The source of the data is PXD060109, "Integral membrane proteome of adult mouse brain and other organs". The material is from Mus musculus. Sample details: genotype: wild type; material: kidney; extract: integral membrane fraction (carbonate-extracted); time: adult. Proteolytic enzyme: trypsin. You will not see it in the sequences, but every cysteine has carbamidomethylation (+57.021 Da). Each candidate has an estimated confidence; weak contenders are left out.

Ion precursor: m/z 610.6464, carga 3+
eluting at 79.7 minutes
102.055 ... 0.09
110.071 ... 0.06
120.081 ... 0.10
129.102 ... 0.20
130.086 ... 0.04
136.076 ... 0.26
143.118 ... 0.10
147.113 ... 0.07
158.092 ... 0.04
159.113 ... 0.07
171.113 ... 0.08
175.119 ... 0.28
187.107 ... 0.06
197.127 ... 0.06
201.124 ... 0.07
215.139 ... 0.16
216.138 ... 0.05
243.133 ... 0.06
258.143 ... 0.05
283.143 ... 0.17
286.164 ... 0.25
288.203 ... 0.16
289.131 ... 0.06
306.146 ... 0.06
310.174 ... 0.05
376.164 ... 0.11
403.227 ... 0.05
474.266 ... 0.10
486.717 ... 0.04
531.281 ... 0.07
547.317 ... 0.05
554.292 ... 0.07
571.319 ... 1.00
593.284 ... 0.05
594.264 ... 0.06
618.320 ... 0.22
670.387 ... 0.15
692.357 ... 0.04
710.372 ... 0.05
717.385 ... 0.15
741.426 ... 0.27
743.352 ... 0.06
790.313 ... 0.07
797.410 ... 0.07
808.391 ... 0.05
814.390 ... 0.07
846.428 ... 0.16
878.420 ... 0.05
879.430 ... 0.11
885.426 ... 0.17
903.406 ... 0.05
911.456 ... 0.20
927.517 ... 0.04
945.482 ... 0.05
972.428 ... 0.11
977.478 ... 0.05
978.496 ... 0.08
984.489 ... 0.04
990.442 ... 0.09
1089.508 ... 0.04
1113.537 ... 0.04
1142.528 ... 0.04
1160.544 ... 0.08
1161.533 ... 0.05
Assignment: SKDSEEGGLSVAVPGEIR [very strong]
Modifications: none
Precursor error: +0.4 ppm
Share of listed intensity explained: 52%
Bond coverage: 8 of 17
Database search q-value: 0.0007
Species: Mus musculus
Peptide ends: one end was not made by the enzyme
Order not shown by the fragments: S1-L9, G15-E16
Matched peaks: 102.055 [E immonium], 143.118 [internal-GL-CO], 158.092 [y1-NH3], 159.113 [internal-SV-CO], 171.113 [internal-GL], 175.119 [y1], 187.107 [internal-SV], 197.127 [internal-VP], 201.124 [internal-LS], 215.139 [internal-EI-CO], 243.133 [internal-EI], 258.143 [internal-GLS], 286.164 [y5++], 288.203 [y2], 474.266 [y4], 486.717 [b10-H2O++], 554.292 [y5-NH3], 571.319 [y5], 670.387 [y6], 741.426 [y7], 903.406 [b9], 927.517 [y9], 972.428 [b10-H2O], 990.442 [b10], 1089.508 [b11], 1142.528 [b12-H2O], 1160.544 [b12]